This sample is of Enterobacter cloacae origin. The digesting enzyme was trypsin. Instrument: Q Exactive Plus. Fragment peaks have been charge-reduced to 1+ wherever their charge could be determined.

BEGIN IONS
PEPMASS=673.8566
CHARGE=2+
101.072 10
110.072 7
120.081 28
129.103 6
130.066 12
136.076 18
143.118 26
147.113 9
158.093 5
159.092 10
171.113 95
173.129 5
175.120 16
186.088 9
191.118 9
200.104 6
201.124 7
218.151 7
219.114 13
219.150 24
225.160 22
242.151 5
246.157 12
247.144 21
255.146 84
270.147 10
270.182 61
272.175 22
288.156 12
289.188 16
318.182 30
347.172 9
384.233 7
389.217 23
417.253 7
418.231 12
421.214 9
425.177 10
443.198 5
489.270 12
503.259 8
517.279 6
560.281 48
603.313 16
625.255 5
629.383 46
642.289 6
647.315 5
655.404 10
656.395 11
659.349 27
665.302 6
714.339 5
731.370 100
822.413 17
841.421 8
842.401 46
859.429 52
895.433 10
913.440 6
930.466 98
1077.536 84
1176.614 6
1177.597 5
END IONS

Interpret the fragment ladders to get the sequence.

The 2+ precursor ion, m/z 673.8566, has neutral mass 1345.699 Da.

For the y series, read from the C-terminus and start from water plus a proton (19.018):
y1 147.113: +128.095 = K
y2 218.151: +71.038 = A
y3 289.188: +71.037 = A
y4 418.231: +129.043 = E
y5 489.270: +71.039 = A
y6 603.313: +114.043 = N
y(n) 731.370: +128.057 = maybe Q, or A + G; order not shown
y(n) 859.429: +128.059 = Q
y(n) 930.466: +71.037 = A
y(n) 1077.536: +147.070 = F
y(n) 1176.614: +99.078 = V
Step from the final y ion to the whole peptide (MH+): 170.09 = maybe A + V, or G + L/I; order not shown

Series: b; read from: N-terminus; start: a proton (1.007):
b2 171.113: +170.106 = maybe A + V, or G + L/I; order not shown
b3 270.182: +99.069 = V
b4 417.253: +147.071 = F

The steps fix {170.106}VFAQ{128.057}NAEAAK, where a mass stands for residues that they leave open.

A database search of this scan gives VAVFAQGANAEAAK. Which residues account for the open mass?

- VA: calculated 170.106, observed 170.106
- GA: calculated 128.059, observed 128.057
The peptide's calculated mass is 1345.699 Da.

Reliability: confident
Annotated peaks:
147.113  y1
218.151  y2
289.188  y3
418.231  y4
489.270  y5
603.313  y6
731.370  y8
859.429  y9
930.466  y10
1077.536  y11
1176.614  y12
171.113  b2
270.182  b3
417.253  b4
129.103  y1-H2O
201.124  y2-NH3
714.339  y8-NH3
842.401  y9-NH3
421.214  y9-H2O++
913.440  y10-NH3
841.421  b9-NH3
143.118  a2
158.093  internal QG-CO
186.088  internal QG
191.118  internal FA-CO
200.104  internal AQ
219.114  internal FA
219.150  internal VF-CO
247.144  internal VF
318.182  internal AVF
347.172  internal FAQ
389.217  internal AVFA
101.072  imm(Q)
120.081  imm(F)